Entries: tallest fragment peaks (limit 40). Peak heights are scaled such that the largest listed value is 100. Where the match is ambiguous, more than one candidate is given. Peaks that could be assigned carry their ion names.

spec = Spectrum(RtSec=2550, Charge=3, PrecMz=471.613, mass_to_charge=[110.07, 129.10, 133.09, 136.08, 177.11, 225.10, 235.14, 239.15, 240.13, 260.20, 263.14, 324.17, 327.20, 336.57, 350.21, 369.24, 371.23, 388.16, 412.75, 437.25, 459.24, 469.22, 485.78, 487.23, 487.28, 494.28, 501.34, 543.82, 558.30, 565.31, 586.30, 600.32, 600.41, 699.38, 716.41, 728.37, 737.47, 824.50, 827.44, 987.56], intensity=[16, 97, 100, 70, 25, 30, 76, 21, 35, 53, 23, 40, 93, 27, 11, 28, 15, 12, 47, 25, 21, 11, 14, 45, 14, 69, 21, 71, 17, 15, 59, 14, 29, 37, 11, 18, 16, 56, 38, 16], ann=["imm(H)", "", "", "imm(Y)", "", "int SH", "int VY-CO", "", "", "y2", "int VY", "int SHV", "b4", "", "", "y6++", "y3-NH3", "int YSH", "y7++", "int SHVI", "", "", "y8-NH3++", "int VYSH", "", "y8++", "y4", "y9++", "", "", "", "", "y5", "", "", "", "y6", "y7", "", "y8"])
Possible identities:
  ALAAVYSHVIQKL (very strong)
Mods: none
Elemental formula: C66H109N17O17
Matched intensity: 60%
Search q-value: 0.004
Source protein: L-serine dehydratase/L-threonine deaminase (SDS, P20132)
Protein positions: 273-285
Species: Homo sapiens
Measured neutral mass: 1411.817 Da
Order not shown by the fragments: A1-A4, I10-Q11, K12-L13

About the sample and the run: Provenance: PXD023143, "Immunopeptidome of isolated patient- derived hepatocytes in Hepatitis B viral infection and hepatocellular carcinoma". The sample material stems from Homo sapiens. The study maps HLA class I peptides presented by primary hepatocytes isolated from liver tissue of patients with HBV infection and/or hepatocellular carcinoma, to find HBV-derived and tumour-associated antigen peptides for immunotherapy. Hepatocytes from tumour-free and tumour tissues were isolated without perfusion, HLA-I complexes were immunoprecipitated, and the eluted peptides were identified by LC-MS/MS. HLA-I immunoprecipitation from isolated hepatocytes; peptides eluted with 0.15% TFA, 10 kDa filtered, C18/HLB desalted; nanoLC (50 cm C18, 2 h gradient) on Orbitrap Fusion Lumos, positive mode, DDA with HCD fragmentation. The sample: extract: HLA-I bound peptides (immunoprecipitation). The experiment did not involve protease digestion of the sample. Acquisition: HCD on Orbitrap Fusion Lumos.